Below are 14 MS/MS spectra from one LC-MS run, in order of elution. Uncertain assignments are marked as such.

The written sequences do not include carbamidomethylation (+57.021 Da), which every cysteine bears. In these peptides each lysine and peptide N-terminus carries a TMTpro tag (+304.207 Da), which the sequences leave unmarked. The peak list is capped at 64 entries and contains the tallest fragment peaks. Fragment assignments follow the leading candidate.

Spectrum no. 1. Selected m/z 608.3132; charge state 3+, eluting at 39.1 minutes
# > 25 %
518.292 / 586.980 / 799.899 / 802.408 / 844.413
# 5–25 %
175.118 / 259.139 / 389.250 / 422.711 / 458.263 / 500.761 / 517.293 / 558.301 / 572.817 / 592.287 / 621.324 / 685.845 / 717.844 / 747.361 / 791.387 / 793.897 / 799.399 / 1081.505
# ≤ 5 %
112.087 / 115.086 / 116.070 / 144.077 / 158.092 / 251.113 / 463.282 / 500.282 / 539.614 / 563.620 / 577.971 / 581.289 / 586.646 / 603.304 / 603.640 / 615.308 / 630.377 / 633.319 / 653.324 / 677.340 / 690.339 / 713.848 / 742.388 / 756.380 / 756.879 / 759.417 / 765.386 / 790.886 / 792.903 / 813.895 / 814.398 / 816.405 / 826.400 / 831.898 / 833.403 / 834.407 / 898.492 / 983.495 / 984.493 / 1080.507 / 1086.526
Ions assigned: immonium R-17 (112.09); y(1)-17 (158.09); y(1) (175.12); y(2)-17 (259.14); y(3) (389.25); y(8)^2 (422.71); y(4)-18 (500.28); y(9)^2 (500.76); b(2)-64 (517.29); y(4) (518.29); b(2) (581.29); p-64^3 (586.98); y(5)-18 (615.31); b(3)-64 (630.38); y(5) (633.32); b(9)^2 (653.32); y(12)-18^2 (677.34); y(6) (690.34); b(10)^2 (717.84); y(7) (747.36); b(4)-64 (759.42); b(11)-18^2 (765.39); y(8)-18 (826.40); y(8) (844.41); y(9)-17 (983.50); y(9)-17 M+1 (984.49)
Peptide: M(+15.99)ELERPGGN(+0.98)EITR, 0.99
Calculated monoisotopic mass: 1821.9216 Da; Source protein: Fibrinogen alpha chain (FGA, P02671); Organism: Homo sapiens; Precursor neutral mass: 1821.918 Da

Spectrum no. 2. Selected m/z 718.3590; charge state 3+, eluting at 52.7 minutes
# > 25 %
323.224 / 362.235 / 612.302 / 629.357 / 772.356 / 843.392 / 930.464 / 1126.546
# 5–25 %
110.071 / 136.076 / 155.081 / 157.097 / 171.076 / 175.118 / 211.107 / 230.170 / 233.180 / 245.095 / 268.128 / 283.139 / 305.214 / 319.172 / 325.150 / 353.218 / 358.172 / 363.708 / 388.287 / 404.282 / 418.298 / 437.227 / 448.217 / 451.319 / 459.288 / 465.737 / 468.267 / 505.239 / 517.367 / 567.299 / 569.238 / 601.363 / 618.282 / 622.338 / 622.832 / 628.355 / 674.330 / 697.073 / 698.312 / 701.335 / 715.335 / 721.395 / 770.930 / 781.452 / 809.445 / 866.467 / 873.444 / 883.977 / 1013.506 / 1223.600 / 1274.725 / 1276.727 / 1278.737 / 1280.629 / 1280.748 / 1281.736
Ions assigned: internal GP (155.08); internal P(+15.99)G (171.08); y(1) (175.12); internal PP(+15.99) (211.11); internal PM(+15.99) (245.10); internal PP(+15.99)G (268.13); intact tag (305.21); y(3) (319.17); internal GPP(+15.99)G (325.15); y(7)^2 (358.17); b(1) (362.24); y(4) (448.22); b(2) (459.29); y(5) (505.24); internal PP(+15.99)GPM(+15.99)G (569.24); a(4) (601.36); y(13)^2 (612.30); y(6) (618.28); b(4) (629.36); y(7)-17 (698.31); y(7) (715.34); y(8) (772.36); b(6)-64 (809.45); y(9) (843.39); b(7)-64 (866.47); b(6) (873.44); b(7) (930.46); y(11) (1013.51); y(12) (1126.55); y(13) (1223.60); y(14) (1280.63)
Peptide: GPP(+15.99)GPM(+15.99)GPP(+15.99)GLAGPP(+15.99)GESGR, 0.65; else GPP(+15.99)GP(+15.99)MGPP(+15.99)GLAGPP(+15.99)GESGR, 0.05
Same sequence; the site is what is uncertain.
Precursor neutral mass: 2152.055 Da

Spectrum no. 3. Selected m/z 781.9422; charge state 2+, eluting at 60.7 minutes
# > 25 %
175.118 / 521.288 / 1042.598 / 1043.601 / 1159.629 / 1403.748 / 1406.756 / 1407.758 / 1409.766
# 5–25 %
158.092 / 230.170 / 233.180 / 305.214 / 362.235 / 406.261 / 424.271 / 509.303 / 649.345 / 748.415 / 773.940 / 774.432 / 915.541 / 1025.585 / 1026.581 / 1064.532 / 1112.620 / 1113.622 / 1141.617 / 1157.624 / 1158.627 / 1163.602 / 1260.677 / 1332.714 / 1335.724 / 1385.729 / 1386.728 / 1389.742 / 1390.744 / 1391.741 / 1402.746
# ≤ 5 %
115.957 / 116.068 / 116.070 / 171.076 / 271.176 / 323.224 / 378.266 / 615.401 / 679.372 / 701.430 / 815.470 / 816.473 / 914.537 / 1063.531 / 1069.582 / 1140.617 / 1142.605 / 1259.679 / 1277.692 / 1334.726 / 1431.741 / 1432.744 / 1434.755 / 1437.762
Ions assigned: y(1)-17 (158.09); y(1) (175.12); y(2)-17 (271.18); intact tag (305.21); a(1) (378.27); b(1) (406.26); b(2) (521.29); b(3) (649.35); y(7) (701.43); b(4) (748.42); y(8) (815.47); y(9) (914.54); y(10) (1042.60); b(8) (1063.53); y(11) (1157.62)
Peptide: TN(+0.98)QVNSGGVLLR, 0.99
Calculated monoisotopic mass: 1561.8749 Da; Source protein: Complement C1q subcomponent subunit C (C1QC, P02747); Organism: Homo sapiens; Precursor neutral mass: 1561.870 Da

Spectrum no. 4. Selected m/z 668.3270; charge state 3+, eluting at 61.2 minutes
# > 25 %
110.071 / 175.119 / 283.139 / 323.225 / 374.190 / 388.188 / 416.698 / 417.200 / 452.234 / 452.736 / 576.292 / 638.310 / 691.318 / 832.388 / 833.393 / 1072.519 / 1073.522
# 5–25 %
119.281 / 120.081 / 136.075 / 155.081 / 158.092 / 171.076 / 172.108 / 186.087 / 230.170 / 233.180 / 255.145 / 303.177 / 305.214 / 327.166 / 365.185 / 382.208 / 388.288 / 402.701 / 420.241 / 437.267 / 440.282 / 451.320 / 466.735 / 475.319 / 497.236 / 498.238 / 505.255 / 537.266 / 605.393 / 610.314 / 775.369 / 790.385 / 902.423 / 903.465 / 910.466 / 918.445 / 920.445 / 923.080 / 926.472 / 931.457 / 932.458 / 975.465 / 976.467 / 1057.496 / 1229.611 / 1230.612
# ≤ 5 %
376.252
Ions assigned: immonium H (110.07); internal PG (155.08); y(1)-17 (158.09); y(1) (175.12); internal GQ (186.09); internal PGQ (283.14); y(3) (303.18); intact tag (305.21); internal VPGQ (382.21); b(3)^2 (388.19); b(4)^2 (416.70); b(1) (420.24); internal PGQVD (497.24); y(5) (505.26); y(6) (576.29); a(2) (610.31); b(2) (638.31); y(7) (691.32); b(3) (775.37); y(8) (790.39); b(4) (832.39); a(5) (903.47); y(9) (918.45); b(5) (931.46); y(10) (975.47); y(11) (1072.52)
Peptide: DW(+31.99)HGVPGQVDAAMAGR, 0.90
Calculated monoisotopic mass: 2001.9651 Da; Source protein: Vitronectin (VTN, P04004); Organism: Homo sapiens; Precursor neutral mass: 2001.959 Da

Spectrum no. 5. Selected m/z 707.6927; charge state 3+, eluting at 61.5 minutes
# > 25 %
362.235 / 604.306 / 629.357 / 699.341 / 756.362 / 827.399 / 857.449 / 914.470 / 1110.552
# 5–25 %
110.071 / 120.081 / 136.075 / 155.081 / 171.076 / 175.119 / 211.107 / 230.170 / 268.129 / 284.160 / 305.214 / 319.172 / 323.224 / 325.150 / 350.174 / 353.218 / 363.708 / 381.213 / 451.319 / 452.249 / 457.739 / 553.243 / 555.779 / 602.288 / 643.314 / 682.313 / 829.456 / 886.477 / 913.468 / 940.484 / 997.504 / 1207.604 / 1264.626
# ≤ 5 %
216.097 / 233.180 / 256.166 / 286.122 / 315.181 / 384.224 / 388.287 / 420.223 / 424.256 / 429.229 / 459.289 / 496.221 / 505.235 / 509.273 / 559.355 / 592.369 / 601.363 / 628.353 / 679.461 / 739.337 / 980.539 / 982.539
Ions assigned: internal GP (155.08); internal P(+15.99)G (171.08); y(1) (175.12); internal PP(+15.99) (211.11); y(4)-17^2 (216.10); internal PP(+15.99)G (268.13); internal P(+15.99)GL (284.16); internal GPM (286.12); intact tag (305.21); y(3) (319.17); internal GPP(+15.99)G (325.15); y(7)^2 (350.17); b(1) (362.24); internal PP(+15.99)GL (381.21); internal PP(+15.99)GLA (452.25); b(2) (459.29); internal PP(+15.99)GPM (496.22); y(5) (505.24); internal PP(+15.99)GLAG (509.27); internal PP(+15.99)GPMG (553.24); y(12)^2 (555.78); a(4) (601.36); y(6) (602.29); y(13)^2 (604.31); b(4) (629.36); y(7)-17 (682.31); y(7) (699.34); y(8)-17 (739.34); y(8) (756.36); y(9) (827.40); a(6) (829.46); b(6) (857.45); a(7) (886.48); b(7) (914.47); y(10) (940.48); y(11) (997.50); y(12) (1110.55); y(13) (1207.60); y(14) (1264.63)
Peptide: GPP(+15.99)GPMGPP(+15.99)GLAGPPGESGR, 0.70
Precursor neutral mass: 2120.056 Da

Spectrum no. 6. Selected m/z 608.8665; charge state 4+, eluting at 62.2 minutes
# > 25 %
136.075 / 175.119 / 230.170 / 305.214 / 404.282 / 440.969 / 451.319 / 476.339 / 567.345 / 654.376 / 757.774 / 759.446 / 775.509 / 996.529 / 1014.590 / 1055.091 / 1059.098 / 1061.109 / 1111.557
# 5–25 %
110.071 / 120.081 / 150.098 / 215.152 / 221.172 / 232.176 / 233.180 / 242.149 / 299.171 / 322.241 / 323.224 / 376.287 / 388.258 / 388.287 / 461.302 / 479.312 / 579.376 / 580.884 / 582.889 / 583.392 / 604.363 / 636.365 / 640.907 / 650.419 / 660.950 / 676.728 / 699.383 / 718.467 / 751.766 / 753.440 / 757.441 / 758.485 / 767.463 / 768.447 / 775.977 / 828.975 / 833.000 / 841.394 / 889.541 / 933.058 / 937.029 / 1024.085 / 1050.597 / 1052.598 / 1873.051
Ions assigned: immonium Y (136.08); y(1) (175.12); intact tag (305.21); a(1) (376.29); y(4)^2 (388.26); b(1) (404.28); y(6)^3 (440.97); y(7)^3 (479.31); b(2) (567.35); p-17^4 (604.36); b(3)-18 (636.37); b(3) (654.38); y(6)^2 (660.95); y(12)^3 (676.73); y(7)^2 (718.47); y(4)-17 (758.49); b(4) (767.46); y(4) (775.51); y(8)^2 (775.98); b(9)^2 (828.98); y(9)^2 (833.00); y(10)^2 (889.54); y(11)^2 (933.06); b(6) (996.53); y(12)^2 (1014.59); b(7) (1111.56)
Peptide: VYSLNDDLKPAKR isolated at M+1, 0.99
Calculated monoisotopic mass: 2430.4416 Da; Source protein: Complement C5 (C5, P01031); Organism: Homo sapiens; Precursor neutral mass: 2431.437 Da (M+1 peak)

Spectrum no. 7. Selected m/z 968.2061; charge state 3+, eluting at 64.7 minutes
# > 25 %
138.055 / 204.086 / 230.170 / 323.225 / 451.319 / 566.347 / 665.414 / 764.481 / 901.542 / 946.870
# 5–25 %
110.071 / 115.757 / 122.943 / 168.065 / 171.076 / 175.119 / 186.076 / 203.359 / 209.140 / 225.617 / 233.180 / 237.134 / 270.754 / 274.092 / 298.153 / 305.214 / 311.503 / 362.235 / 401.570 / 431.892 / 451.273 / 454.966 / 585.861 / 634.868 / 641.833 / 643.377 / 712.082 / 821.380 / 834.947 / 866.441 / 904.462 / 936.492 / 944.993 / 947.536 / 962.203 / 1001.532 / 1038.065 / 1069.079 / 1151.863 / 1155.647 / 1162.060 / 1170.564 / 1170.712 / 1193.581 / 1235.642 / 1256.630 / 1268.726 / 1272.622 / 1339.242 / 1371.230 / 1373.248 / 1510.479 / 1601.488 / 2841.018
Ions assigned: immonium H (110.07); intact tag (305.21); y(5)^2 (451.27); y(1) (451.32); y(2) (566.35); y(8)^2 (585.86); b(6)^2 (634.87); y(9)^2 (643.38); y(3) (665.41); y(4) (764.48); y(5) (901.54); b(12)^2 (944.99); p-64^3 (946.87); p-18^3 (962.20); b(13)^2 (1001.53); b(5) (1155.65); y(8) (1170.71); b(6) (1268.73)
Peptide: SKESDIM(+15.99)TTN(+0.98)GVIHVVDK, 0.98
Calculated monoisotopic mass: 2901.5939 Da; Source protein: Periostin (POSTN, Q15063); Organism: Homo sapiens; Precursor neutral mass: 2901.596 Da

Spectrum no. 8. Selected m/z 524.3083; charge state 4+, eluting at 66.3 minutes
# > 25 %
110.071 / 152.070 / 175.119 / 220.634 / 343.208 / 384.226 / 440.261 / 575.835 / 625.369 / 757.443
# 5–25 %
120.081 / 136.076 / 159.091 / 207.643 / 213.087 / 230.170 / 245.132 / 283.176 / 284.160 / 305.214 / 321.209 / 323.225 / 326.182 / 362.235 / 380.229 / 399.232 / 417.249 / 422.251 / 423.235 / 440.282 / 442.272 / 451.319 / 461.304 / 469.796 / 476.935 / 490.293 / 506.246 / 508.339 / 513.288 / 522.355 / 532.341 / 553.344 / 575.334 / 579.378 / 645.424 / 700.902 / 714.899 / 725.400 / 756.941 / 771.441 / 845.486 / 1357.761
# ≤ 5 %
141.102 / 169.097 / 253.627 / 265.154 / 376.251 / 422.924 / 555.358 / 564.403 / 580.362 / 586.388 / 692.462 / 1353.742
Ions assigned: -
Peptide: unidentified
Precursor neutral mass: 2093.204 Da

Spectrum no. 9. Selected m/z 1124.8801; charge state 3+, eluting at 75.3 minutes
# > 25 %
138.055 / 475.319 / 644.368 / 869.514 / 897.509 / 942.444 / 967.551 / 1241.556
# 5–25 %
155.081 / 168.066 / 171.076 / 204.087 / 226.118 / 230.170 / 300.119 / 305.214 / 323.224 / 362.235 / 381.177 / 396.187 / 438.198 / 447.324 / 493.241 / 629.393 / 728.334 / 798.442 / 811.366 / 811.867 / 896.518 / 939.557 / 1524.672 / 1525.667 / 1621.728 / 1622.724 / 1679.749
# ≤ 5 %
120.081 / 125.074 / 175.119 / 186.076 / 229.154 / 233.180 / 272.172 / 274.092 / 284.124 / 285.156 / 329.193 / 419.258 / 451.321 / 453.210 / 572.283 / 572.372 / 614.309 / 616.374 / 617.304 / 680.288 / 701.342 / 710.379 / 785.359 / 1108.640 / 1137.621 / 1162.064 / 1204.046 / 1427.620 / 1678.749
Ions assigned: immonium F (120.08); y(1) (175.12); y(2) (272.17); internal PGE (284.12); internal GEP(+15.99) (300.12); intact tag (305.21); y(3) (329.19); b(1) (362.24); internal PPGE (381.18); internal P(+15.99)GPQ (396.19); a(2) (447.32); internal P(+15.99)GPQG (453.21); b(2) (475.32); internal PGPP(+15.99)GA (493.24); b(3) (572.37); y(6) (614.31); b(4) (629.39); y(7) (701.34); y(17)^2 (811.37); y(17)^2 M+1 (811.87); b(7) (896.52); a(8) (939.56); y(10) (942.44); b(8) (967.55); b(10) (1137.62); y(13) (1241.56); y(15) (1427.62); y(16) (1524.67); y(16) M+1 (1525.67); y(17) (1621.73); y(17) M+1 (1622.72); y(18) (1678.75); y(18) M+1 (1679.75)
Peptide: GLPGPP(+15.99)GAP(+15.99)GPQGFQGPPGEP(+15.99)GEP(+15.99)GASGPMGPR, 0.70
Precursor neutral mass: 3371.618 Da

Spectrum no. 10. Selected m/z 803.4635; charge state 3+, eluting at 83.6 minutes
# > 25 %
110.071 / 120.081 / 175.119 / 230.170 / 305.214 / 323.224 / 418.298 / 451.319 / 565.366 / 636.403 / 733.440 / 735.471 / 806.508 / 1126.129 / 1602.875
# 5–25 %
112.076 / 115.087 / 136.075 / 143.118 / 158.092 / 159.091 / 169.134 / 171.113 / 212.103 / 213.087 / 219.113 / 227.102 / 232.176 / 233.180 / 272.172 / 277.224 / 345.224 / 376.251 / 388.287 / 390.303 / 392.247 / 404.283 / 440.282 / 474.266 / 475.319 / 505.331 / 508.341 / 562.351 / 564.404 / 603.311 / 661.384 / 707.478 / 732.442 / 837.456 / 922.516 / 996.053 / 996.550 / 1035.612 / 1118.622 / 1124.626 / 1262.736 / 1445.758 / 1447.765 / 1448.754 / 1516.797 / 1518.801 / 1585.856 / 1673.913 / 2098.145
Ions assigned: immonium F (120.08); internal AV-28 (143.12); y(1)-17 (158.09); internal AV (171.11); y(1) (175.12); internal PN (212.10); internal FA (219.11); intact tag (305.21); y(3) (345.22); a(1) (390.30); b(1) (418.30); y(4) (474.27); internal KE (562.35); b(2) (565.37); y(5) (603.31); b(3) (636.40); a(4) (707.48); b(4) (735.47); b(5) (806.51); y(12)^2 (837.46); y(14)^2 (922.52); y(15)^2 (996.05); y(15)^2 M+1 (996.55); y(6) (1035.61); y(8) (1262.74); y(11)-17 (1585.86); y(11) (1602.88); y(12) (1673.91)
Peptide: LFAVAPNQ(+0.98)NLKEQ(+0.98)GLR, 0.65; else LFAVAPN(+0.98)QNLKEQ(+0.98)GLR, 0.25; else LFAVAPNQN(+0.98)LKEQ(+0.98)GLR, 0.05
Same sequence; the site is what is uncertain.
Source protein: Collagen alpha-2(VI) chain (COL6A2, P12110); Organism: Homo sapiens; Precursor neutral mass: 2407.369 Da

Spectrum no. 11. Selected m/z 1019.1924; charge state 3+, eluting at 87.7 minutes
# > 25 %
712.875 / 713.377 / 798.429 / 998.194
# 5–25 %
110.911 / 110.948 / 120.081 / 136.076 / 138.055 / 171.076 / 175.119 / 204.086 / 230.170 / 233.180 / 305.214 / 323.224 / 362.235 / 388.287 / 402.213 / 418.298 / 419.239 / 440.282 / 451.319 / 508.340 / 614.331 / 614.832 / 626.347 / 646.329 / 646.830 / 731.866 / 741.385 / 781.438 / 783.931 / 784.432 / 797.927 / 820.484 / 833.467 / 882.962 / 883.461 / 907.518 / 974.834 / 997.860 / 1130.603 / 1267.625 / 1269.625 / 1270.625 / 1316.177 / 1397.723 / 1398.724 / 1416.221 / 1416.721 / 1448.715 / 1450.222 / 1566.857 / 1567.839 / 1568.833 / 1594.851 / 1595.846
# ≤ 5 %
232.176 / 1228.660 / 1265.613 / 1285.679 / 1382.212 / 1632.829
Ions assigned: immonium F (120.08); y(1) (175.12); intact tag (305.21); b(1) (362.24); y(3)-17 (402.21); y(3) (419.24); y(11)-64^2 (614.33); y(11)-64^2 M+1 (614.83); y(11)^2 (646.33); y(11)^2 M+1 (646.83); b(12)^2 (712.88); b(12)^2 M+1 (713.38); b(13)^2 (741.39); b(14)^2 (797.93); b(14)^2 M+1 (798.43); b(16)^2 (882.96); b(16)^2 M+1 (883.46); p-64^3 (997.86); y(10)-64 (1130.60); y(13)-64 (1397.72); y(13)-64 M+1 (1398.72); a(14) (1566.86); b(14) (1594.85); b(14) M+1 (1595.85)
Peptide: GPP(+15.99)GRP(+15.99)GLP(+15.99)GADGLP(+15.99)GPP(+15.99)GTM(+15.99)LMLPFR, 0.15; else GP(+15.99)P(+15.99)GRP(+15.99)GLPGADGLP(+15.99)GPP(+15.99)GTM(+15.99)LMLPFR, 0.10; else GP(+15.99)P(+15.99)GRPGLP(+15.99)GADGLP(+15.99)GPP(+15.99)GTM(+15.99)LMLPFR, 0.10
Same sequence; the site is what is uncertain.
Precursor neutral mass: 3054.555 Da

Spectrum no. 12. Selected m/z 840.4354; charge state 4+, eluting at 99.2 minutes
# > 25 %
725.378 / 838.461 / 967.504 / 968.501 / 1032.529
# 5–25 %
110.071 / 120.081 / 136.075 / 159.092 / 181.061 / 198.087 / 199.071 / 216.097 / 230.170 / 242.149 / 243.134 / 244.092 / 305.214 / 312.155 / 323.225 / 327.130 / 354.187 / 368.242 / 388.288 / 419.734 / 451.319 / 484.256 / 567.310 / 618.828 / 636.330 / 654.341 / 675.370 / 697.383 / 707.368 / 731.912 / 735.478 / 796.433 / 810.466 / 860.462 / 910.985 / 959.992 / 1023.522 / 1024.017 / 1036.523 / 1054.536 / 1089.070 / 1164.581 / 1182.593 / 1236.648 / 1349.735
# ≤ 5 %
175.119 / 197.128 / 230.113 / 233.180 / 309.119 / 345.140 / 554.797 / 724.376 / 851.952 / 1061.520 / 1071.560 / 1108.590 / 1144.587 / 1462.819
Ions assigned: immonium F (120.08); internal SQ-18 (198.09); internal SQ (216.10); internal TQ (230.11); internal QL (242.15); internal LE (243.13); internal QD (244.09); intact tag (305.21); internal ESQ-18 (327.13); internal ESQ (345.14); y(3)^2 (368.24); y(1) (451.32); y(6)^2 (554.80); b(2) (567.31); y(7)^2 (618.83); b(3)-18 (636.33); b(3) (654.34); y(8)^2 (675.37); a(4) (697.38); b(4)-18 (707.37); b(4) (725.38); y(9)^2 (731.91); y(3) (735.48); y(10)^2 (796.43); a(5) (810.47); b(5) (838.46); y(11)-17^2 (851.95); y(11)^2 (860.46); y(12)^2 (910.99); y(13)-17^2 (959.99); b(6) (967.50); y(13)^2 (968.50); y(14)-18^2 (1023.52); y(14)-17^2 (1024.02); y(14)^2 (1032.53); b(7)-18 (1036.52); b(7) (1054.54); y(15)^2 (1089.07); y(6) (1108.59); y(16)-17^2 (1144.59); b(8)-18 (1164.58); b(8) (1182.59); y(7) (1236.65); y(8) (1349.74); y(9) (1462.82)
Peptide: DFSALESQLQDTQELLQEEN(+0.98)RQK, 0.98
Calculated monoisotopic mass: 3357.7185 Da; Source protein: Myosin-9 (MYH9, P35579); Organism: Homo sapiens; Precursor neutral mass: 3357.712 Da

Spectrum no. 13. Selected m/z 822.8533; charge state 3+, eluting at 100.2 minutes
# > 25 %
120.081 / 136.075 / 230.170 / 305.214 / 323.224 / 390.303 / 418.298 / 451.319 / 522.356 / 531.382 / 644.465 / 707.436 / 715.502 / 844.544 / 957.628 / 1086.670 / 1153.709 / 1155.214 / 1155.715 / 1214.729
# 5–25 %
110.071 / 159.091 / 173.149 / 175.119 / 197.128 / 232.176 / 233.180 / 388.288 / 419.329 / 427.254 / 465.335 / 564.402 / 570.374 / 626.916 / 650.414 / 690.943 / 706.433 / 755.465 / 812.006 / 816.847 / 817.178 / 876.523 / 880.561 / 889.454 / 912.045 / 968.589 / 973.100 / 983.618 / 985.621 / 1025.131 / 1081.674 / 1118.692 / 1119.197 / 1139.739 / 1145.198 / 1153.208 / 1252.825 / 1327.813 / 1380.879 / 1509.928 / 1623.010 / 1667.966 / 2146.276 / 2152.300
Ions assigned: -
Peptide: not identified
Precursor neutral mass: 2465.538 Da

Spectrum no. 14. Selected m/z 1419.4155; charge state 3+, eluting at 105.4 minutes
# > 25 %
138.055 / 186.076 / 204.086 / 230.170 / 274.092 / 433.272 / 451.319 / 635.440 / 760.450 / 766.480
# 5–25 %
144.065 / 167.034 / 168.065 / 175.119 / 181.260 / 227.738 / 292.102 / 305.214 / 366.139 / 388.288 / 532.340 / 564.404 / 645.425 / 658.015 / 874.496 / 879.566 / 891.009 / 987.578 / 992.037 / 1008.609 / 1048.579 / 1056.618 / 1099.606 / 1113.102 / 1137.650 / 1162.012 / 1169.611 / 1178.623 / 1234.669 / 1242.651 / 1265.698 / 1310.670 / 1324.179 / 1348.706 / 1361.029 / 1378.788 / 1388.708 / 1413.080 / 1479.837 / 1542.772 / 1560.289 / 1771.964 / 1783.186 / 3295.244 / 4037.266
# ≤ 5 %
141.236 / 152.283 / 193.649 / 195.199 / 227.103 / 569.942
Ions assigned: intact tag (305.21); b(1) (433.27); y(1) (451.32); b(2) (532.34); y(2) (564.40); y(3) (635.44); b(3) (645.43); b(4) (760.45); y(4) (766.48); b(5) (874.50); y(5) (879.57); b(10)^2 (891.01); b(6) (987.58); b(12)^2 (992.04); y(6) (1008.61); b(13)^2 (1048.58); b(14)^2 (1113.10); y(7) (1137.65); b(15)-18^2 (1169.61); b(15)^2 (1178.62); b(16)^2 (1242.65); y(8) (1265.70); b(17)^2 (1324.18); b(9) (1348.71); y(9) (1378.79); b(18)^2 (1388.71); p-18^3 (1413.08); y(10) (1479.84)
Peptide: QVLDNLTMEKSDLEMQYETLQEELMALK isolated at M+1, 0.99
Calculated monoisotopic mass: 4254.2295 Da; Source protein: Keratin, type I cytoskeletal 9 (KRT9, P35527); Organism: Homo sapiens; Precursor neutral mass: 4255.225 Da (M+1 peak)

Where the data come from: The sample was obtained from Homo sapiens. Peptides were generated by digestion with trypsin. Instrument = Orbitrap Exploris 480; fragmentation = HCD.